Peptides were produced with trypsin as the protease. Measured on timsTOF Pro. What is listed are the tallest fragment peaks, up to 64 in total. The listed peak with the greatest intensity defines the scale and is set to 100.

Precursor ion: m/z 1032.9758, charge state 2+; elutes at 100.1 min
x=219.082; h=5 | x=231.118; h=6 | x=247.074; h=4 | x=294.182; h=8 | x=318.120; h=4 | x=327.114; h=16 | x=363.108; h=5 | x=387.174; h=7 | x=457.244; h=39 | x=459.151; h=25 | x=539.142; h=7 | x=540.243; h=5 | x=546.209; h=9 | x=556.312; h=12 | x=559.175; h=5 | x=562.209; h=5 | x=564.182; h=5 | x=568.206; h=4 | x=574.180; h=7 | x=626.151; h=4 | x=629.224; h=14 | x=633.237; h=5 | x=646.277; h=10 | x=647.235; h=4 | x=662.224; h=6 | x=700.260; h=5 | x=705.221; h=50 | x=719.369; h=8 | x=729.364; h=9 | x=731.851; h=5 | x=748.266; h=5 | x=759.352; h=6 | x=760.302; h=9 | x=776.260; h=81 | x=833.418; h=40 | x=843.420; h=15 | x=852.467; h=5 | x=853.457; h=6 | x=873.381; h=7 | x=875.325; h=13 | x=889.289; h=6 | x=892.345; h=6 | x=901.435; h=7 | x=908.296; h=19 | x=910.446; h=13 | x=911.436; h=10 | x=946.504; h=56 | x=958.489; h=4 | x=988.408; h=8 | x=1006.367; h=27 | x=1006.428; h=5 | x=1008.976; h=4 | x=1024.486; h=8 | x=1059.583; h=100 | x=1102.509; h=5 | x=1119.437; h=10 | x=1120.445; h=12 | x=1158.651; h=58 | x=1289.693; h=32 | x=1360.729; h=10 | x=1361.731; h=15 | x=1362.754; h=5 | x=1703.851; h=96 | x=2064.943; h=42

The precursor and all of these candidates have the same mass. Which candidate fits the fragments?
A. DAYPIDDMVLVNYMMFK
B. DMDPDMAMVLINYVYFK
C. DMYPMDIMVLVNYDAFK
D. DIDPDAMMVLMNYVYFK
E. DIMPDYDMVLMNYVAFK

B - DMDPDMAMVLINYVYFK.

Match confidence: near certain
Identified fragments:
219.082	a2
247.074	b2
294.182	y2
457.244	y3
459.151	b4
540.243	NYVY internal
556.312	y4
574.180	b5
705.221	b6
719.369	y5
748.266	a7
776.260	b7
833.418	y6
843.420	y14-H2O 2+
889.289	b8-H2O
901.435	y15-NH3 2+
946.504	y7
1006.367	b9
1059.583	y8
1158.651	y9
1289.693	y10
1360.729	y11
1361.731	y11 iso1
1703.851	y14
2064.943	prec